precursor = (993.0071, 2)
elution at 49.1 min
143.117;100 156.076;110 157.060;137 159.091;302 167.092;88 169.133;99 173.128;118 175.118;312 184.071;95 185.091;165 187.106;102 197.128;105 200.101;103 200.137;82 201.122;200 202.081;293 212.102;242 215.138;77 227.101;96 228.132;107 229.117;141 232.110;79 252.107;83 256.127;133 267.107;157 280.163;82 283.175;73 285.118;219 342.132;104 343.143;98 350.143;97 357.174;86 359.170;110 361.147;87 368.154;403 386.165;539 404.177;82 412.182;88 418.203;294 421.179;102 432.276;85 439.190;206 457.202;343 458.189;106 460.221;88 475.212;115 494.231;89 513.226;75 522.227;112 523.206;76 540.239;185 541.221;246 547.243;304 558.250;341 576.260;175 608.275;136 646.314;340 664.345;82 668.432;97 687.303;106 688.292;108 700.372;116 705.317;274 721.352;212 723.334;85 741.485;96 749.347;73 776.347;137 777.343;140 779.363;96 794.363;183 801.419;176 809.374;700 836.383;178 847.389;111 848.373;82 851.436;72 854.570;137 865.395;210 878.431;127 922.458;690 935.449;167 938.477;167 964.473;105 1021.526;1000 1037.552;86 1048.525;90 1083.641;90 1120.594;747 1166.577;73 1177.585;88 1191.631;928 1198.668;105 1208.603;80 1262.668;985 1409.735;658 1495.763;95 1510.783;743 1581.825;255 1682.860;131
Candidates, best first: unknown

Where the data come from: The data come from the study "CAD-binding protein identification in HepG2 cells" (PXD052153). The sample comes from Homo sapiens. Sample conditions: strain: HepG2; material: cell lysate; genotype: stable expression of FLAG-tagged CAD; treatment: pull-down with bait FLAG-CAD; extract: anti-FLAG M2 affinity purification, on-bead tryptic digest. Proteolysis was carried out with trypsin. Note that the data were acquired on Q Exactive with HCD fragmentation.